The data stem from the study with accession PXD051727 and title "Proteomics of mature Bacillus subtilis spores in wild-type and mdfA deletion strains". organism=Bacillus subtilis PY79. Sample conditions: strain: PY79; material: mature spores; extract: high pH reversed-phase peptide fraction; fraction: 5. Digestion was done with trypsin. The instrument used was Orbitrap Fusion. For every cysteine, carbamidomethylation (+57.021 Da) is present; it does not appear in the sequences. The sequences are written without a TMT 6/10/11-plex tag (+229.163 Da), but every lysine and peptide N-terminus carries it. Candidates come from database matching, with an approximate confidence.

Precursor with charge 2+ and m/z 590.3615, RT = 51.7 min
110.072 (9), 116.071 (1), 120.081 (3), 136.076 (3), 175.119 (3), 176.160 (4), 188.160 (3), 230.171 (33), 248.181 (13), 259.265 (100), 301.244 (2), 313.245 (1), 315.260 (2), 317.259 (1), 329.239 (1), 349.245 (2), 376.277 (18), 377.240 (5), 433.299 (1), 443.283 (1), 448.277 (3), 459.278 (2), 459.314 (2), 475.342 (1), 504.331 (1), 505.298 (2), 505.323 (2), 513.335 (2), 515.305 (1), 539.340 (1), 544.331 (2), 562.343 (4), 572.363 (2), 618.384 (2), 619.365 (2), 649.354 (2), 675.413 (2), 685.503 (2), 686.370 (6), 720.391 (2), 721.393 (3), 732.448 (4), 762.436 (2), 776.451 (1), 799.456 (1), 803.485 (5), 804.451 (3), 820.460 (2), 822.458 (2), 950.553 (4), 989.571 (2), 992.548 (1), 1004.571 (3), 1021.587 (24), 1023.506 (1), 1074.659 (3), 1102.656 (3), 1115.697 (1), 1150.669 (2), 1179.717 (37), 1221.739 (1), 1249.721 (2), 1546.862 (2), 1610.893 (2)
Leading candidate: FAGLGEK
Conf.: 99%
Elemental formula: C49[13C]8H92N10[15N]2O14; Calculated monoisotopic mass: 1178.7065 Da; Mass error: +1.6 ppm; Bond coverage: 6 of 6; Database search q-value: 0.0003; Organism: Bacillus subtilis; Residues whose order the peaks leave open: none
Identified fragments:
376.277 → y(1)
505.323 → y(2)
562.343 → y(3)
732.448 → y(5)
803.485 → y(6)
377.240 → b(1)
448.277 → b(2)
505.298 → b(3)
618.384 → b(4)
804.451 → b(6)
544.331 → y(3)-H2O
349.245 → a(1)
776.451 → a(6)
1179.717 → prec
120.081 → imm F
230.171 → cleaved tag